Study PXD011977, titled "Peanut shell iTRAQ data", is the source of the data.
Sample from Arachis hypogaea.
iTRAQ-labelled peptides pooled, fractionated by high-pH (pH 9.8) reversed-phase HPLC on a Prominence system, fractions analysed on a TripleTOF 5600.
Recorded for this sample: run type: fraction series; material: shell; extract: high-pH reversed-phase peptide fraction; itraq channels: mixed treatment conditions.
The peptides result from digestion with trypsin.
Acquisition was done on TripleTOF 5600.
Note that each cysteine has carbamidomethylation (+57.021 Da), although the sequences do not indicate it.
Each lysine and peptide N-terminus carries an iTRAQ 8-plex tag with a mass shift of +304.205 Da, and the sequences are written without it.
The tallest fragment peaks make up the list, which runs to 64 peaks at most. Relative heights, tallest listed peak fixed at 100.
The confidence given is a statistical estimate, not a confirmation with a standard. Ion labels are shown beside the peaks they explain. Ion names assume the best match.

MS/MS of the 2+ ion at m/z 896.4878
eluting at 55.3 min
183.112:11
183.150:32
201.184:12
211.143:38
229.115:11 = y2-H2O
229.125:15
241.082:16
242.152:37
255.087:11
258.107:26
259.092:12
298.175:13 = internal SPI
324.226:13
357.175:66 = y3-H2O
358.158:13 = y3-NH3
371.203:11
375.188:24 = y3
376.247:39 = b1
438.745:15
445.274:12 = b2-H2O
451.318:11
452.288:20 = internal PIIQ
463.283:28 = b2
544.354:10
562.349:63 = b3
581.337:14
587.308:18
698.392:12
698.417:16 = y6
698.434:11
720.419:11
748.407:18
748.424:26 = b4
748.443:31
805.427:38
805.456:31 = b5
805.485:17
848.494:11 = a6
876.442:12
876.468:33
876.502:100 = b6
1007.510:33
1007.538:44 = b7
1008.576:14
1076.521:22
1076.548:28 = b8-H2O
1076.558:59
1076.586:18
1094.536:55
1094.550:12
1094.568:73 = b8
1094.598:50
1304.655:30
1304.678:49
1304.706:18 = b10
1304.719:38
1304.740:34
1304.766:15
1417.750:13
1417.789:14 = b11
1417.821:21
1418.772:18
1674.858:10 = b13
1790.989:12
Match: ASVWGAMSPIIQEV (0.99)
Modified residues: only the fixed ones | Precursor error: +3.7 ppm | Observed mass: 1790.961 Da | Order not shown by the fragments: P9-I10, Q12-E13